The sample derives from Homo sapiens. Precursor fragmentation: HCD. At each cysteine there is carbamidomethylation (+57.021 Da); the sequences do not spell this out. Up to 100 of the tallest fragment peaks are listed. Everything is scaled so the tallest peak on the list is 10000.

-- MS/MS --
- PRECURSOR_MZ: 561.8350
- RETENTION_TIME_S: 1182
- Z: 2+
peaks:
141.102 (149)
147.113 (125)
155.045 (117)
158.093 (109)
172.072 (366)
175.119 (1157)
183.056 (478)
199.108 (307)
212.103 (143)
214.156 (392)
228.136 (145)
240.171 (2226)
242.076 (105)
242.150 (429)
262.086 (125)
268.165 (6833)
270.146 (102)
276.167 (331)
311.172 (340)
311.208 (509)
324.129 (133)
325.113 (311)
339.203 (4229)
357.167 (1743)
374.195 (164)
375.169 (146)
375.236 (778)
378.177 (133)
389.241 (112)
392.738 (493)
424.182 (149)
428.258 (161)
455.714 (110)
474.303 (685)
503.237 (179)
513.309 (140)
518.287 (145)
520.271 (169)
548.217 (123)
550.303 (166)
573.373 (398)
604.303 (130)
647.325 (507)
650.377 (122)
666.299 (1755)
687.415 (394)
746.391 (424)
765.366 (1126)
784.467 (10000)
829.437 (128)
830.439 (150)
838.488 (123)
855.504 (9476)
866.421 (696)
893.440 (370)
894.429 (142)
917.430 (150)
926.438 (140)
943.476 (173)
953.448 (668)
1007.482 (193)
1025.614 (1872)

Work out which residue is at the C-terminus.
R (arginine).

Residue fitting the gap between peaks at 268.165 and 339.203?
Difference 71.038, in line with alanine (A) (residue mass 71.037).

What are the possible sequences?
(ac)-PKAPNVVVTR [high] or PK(ac)APNVVVTR [very low]

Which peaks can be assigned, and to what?
y1-NH3+ (158.093), y1+ (175.119), internal PN (212.103), a2+ (240.171), b2+ (268.165), y2+ (276.167), internal PNV (311.172), a3+ (311.208), b3+ (339.203), y3+ (375.236), y7++ (392.738), y8++ (428.258), y4+ (474.303), b5+ (550.303), y5+ (573.373), y6+ (687.415), y7+ (784.467), y8+ (855.504)
Apparently also in the isolation window: INM(ox)VEELEK, charge 2, m/z 560.78; its peaks: y1+ (147.113), b2+ (228.136), b3+ (375.169), y3+ (389.241), y5+ (647.325), y6+ (746.391)